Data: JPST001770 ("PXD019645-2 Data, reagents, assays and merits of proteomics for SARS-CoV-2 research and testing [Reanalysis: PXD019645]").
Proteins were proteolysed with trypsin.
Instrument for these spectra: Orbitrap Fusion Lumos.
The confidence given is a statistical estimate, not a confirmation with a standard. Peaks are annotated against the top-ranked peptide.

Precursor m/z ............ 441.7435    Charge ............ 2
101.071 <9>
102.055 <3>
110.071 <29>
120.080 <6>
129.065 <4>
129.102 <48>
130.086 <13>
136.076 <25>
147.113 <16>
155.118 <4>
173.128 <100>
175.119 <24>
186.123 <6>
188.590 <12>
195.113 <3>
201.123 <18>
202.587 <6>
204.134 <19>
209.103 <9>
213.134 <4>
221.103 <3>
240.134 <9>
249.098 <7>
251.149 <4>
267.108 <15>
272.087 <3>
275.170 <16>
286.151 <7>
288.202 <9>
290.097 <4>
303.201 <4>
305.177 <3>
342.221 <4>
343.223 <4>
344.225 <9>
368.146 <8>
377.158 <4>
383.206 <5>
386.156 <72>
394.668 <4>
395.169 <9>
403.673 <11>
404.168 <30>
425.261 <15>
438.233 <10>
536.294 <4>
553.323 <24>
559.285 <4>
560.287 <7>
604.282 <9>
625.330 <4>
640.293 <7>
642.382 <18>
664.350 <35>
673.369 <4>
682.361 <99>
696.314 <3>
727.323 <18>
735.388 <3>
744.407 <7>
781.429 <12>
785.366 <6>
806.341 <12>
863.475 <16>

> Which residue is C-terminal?
Residue: arginine (R).

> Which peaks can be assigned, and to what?
y1+ 175.119; y2+ 288.202; y3+ 425.261; y4+ 553.323; y5+ 682.361; y6+ 781.429; b2+ 201.123; y4-NH3+ 536.294; y5-H2O+ 664.350; a2+ 173.128; HL internal 251.149; EQH-H2O internal 377.158; EQH internal 395.169; immonium Q 101.071; immonium E 102.055; immonium H 110.071

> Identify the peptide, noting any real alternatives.
TVEQHLR, almost certain

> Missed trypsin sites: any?
There are none.

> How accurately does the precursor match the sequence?
The calculated m/z equals 441.7432; accordingly, the error equals +0.6 ppm.

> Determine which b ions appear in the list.
b2.

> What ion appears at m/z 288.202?
m/z 288.202 represents y2+, namely the last 2 residues (LR), charge 1+.